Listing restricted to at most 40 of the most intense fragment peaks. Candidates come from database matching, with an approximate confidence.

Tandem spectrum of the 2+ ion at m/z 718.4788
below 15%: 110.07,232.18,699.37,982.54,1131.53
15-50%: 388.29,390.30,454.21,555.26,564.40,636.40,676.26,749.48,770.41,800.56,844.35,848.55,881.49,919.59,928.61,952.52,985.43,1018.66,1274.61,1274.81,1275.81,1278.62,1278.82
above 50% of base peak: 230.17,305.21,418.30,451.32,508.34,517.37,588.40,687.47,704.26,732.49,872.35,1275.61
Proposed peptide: [TMTpro]-LVAVLQGK[TMTpro] [99%]
Molecular formula: C54[13C]14H120N12[15N]4O16
Precursor mass error: +0.8 ppm
Intensity explained: 46%
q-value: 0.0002
Taxon: Mus musculus
Measured neutral mass: 1434.943 Da
Order not fixed by the main ion series: none
Ion assignments: y1 = 451.32, y2 = 508.34, y3 = 636.40, y4 = 749.48, y5 = 848.55, y6 = 919.59, y7 = 1018.66, b1 = 418.30, b2 = 517.37, b3 = 588.40, b4 = 687.47, b5 = 800.56, b6 = 928.61, a1 = 390.30, tag ion = 305.21

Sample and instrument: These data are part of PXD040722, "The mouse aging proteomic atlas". The analysed material came from Mus musculus. Recorded for this sample: strain: C57BL/6J; genotype: wild type; mixed in run: ages 6, 15, 24 and 30 months. Peptides were produced with trypsin as the protease. Instrument = Orbitrap Fusion Lumos.